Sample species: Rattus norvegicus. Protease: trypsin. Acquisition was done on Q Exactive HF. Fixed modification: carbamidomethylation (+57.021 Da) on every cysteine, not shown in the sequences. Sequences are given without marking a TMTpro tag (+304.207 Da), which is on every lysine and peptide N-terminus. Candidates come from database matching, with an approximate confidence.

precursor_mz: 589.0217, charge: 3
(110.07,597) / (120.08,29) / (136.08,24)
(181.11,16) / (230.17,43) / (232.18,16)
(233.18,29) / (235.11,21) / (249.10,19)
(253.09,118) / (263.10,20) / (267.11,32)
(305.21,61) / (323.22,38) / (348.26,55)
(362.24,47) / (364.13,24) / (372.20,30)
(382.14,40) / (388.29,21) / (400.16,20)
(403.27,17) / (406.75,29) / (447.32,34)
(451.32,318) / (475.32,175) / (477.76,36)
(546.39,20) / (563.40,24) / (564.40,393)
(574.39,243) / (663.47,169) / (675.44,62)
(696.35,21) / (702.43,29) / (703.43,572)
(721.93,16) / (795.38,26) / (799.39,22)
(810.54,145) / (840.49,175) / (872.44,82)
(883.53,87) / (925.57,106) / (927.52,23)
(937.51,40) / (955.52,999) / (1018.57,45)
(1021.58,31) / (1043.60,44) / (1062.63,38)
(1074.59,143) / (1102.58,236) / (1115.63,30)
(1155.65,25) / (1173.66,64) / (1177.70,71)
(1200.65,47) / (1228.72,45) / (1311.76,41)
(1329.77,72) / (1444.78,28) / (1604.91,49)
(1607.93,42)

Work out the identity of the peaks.
451.32: y1+ | 564.40: y2+ | 663.47: y3+ | 810.54: y4+ | 925.57: y5+ | 1062.63: y6+ | 362.24: b1+ | 475.32: b2+ | 574.39: b3+ | 703.43: b4+ | 840.49: b5+ | 955.52: b6+ | 1102.58: b7+ | 1173.66: y7-H2O+ | 937.51: b6-H2O+ | 447.32: a2+ | 546.39: a3+ | 675.44: a4+ | 927.52: a6+ | 1074.59: a7+ | 235.11: int(DF-CO) | 249.10: int(EH-H2O) | 253.09: int(HD) | 263.10: int(DF) | 267.11: int(EH) | 364.13: int(EHD-H2O) | 382.14: int(EHD) | 400.16: int(HDF) | 110.07: immonium H | 120.08: immonium F | 305.21: intact tag

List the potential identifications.
1. GIVEHDFVIK (0.99)

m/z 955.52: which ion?
Ion: b6+. m/z: 955.52. Corresponds to the first 6 residues (GIVEHD), charge 1+.

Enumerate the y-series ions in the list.
y1, y2, y3, y4, y5 and y6.

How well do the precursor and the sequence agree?
The error is +0.1 ppm relative to the theoretical m/z of 589.0216.

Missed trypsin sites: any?
Zero missed sites.